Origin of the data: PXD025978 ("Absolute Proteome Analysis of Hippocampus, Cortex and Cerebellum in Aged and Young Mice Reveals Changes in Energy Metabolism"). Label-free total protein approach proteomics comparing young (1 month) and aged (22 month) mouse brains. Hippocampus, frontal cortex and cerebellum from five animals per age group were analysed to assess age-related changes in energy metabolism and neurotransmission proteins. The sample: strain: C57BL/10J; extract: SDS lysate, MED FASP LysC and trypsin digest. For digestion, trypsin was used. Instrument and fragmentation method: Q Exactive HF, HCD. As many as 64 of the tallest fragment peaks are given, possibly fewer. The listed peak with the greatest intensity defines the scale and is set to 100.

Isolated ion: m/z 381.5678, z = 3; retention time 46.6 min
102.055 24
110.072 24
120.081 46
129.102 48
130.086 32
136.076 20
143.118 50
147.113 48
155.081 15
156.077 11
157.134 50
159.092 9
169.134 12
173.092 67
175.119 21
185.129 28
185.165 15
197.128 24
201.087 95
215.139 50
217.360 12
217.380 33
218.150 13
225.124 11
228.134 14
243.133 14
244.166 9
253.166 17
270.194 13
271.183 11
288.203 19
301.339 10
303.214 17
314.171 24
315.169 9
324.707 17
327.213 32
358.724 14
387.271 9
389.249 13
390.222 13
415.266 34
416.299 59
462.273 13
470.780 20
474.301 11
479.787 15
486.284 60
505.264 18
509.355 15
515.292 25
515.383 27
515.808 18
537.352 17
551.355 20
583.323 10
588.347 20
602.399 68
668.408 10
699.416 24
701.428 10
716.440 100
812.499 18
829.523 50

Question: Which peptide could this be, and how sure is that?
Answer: IAELNSVIRK, probability 99%

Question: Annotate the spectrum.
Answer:
| m/z | ion |
|---|---|
| 147.11 | y1 |
| 303.21 | y2 |
| 416.30 | y3 |
| 602.40 | y5 |
| 716.44 | y6 |
| 358.72 | y6(2+) |
| 829.52 | y7 |
| 415.27 | y7(2+) |
| 479.79 | y8(2+) |
| 185.13 | b2 |
| 314.17 | b3 |
| 129.10 | y1-H2O |
| 130.09 | y1-NH3 |
| 699.42 | y6-NH3 |
| 812.50 | y7-NH3 |
| 470.78 | y8-H2O(2+) |
| 157.13 | a2 |
| 315.17 | int(LNS) |
| 102.06 | imm(E) |

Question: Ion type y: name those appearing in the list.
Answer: y1, y2, y3, y5, y6, y7 and y8.

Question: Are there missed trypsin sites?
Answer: The peptide has 1, after R9.

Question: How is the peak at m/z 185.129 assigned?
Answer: What appears at m/z 185.129 is b2, namely the first 2 residues (IA), charge 1+.

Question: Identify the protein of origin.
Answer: Janus kinase and microtubule-interacting protein 1 (Jakmip1, Q8BVL9), residues 294 to 303.